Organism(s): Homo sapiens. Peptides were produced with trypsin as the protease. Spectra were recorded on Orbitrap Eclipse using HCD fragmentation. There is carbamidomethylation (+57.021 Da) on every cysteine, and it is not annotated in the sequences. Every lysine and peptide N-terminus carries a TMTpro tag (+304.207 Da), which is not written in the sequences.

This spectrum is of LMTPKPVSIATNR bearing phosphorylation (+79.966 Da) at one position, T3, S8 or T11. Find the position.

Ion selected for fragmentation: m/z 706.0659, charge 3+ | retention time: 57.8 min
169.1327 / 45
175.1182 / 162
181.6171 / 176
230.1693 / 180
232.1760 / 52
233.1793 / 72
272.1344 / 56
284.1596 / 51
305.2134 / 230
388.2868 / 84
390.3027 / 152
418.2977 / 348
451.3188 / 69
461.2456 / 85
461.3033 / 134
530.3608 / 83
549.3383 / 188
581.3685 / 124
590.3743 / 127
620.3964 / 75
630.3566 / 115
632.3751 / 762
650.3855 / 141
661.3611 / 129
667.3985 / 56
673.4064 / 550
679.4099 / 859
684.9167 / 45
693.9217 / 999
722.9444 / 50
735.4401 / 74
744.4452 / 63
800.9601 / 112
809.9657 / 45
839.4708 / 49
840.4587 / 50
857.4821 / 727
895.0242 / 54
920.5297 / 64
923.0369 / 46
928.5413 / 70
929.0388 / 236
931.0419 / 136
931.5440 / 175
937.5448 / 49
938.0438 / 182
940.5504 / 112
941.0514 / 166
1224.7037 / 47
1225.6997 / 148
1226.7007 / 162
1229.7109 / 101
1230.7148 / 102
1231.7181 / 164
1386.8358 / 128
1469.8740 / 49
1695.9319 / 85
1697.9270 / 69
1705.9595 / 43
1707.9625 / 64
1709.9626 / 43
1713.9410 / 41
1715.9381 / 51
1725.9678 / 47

The site that agrees with y6 at 661.3611, y10^2 at 693.9217 and y8 at 857.4821 is T3 and not S8. T3, not T11, is consistent with y6 at 661.3611, y10^2 at 693.9217 and y8 at 857.4821. It is on T3, making the peptide LMT[Phospho]PKPVSIATNR.

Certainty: very strong
Fragment ions:
y1 +R 175.12
y4 +ATN 461.25
y6 +SI 661.36
y8 +PV 857.48
y10 +PK 1386.84
y10^2 693.92
b1 +L 418.30
b2 +M 549.34
b5^2 +T[Phospho]PK 630.36
y2-NH3 272.13
y8-H2O 839.47
y8-NH3 840.46
y10-H2O^2 684.92
y11-H3PO4 1469.87
y11-H3PO4^2 735.44
y12-H3PO4^2 800.96
b3-H3PO4 632.38
b5-H3PO4^2 581.37
b8-H3PO4^2 722.94
b10-NH3 1709.96
a1 390.30
precursor-H3PO4^3 673.41
internal PVS 284.16
internal PK 530.36
whole tag 305.21